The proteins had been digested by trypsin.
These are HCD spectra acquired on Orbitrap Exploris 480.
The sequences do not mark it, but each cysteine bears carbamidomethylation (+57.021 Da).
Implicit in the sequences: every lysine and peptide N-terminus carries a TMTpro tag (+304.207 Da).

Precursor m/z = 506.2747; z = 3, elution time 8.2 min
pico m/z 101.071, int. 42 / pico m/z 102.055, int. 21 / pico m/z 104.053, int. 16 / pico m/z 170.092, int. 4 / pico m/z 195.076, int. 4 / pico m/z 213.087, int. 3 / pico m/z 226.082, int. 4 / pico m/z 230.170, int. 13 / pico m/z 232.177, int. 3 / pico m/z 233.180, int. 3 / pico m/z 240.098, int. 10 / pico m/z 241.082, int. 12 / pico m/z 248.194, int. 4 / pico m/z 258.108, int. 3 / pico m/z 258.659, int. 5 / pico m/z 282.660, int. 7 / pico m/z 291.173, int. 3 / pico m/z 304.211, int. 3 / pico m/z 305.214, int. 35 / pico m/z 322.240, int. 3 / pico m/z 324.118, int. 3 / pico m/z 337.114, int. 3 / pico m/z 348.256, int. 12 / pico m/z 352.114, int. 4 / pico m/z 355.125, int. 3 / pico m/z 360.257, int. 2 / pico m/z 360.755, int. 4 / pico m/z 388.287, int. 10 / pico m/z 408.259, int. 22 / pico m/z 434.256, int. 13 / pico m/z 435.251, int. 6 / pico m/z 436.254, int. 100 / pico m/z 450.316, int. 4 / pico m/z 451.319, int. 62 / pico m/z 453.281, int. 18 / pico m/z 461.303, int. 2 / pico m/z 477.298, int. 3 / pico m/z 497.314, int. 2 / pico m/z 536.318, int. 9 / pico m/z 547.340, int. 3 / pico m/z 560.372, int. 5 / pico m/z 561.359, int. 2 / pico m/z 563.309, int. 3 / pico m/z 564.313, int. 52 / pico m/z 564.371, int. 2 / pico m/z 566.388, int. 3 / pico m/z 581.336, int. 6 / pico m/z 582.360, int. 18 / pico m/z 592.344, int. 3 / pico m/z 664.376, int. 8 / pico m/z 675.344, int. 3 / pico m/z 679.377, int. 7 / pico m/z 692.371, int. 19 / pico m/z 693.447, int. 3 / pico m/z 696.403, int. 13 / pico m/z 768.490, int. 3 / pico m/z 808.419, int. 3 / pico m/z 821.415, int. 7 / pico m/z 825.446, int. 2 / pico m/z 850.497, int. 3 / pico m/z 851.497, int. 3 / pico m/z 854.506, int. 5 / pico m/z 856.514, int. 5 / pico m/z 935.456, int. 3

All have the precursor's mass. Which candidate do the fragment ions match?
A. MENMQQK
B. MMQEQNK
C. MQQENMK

C - MQQENMK. Series b and y, matched ions: 2 for A, 2 for B and 9 for C.

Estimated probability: 99%
Fragment matches:
| m/z | ion |
|---|---|
| 436.254 | b1 |
| 451.319 | y1 |
| 564.313 | b2 |
| 101.071 | imm Q |
| 305.214 | tag ion |
| 408.259 | a1 |
| 102.055 | imm E |
| 692.371 | b3 |
| 582.360 | y2 |
| 104.053 | imm M |
| 696.403 | y3 |
| 240.098 | internal QE-H2O |
| 536.318 | a2 |
| 664.376 | a3 |
| 821.415 | b4 |
| 679.377 | y3-NH3 |
| 808.419 | y4-NH3 |
| 258.108 | internal QE |
| 935.456 | b5 |
| 675.344 | b3-NH3 |
| 825.446 | y4 |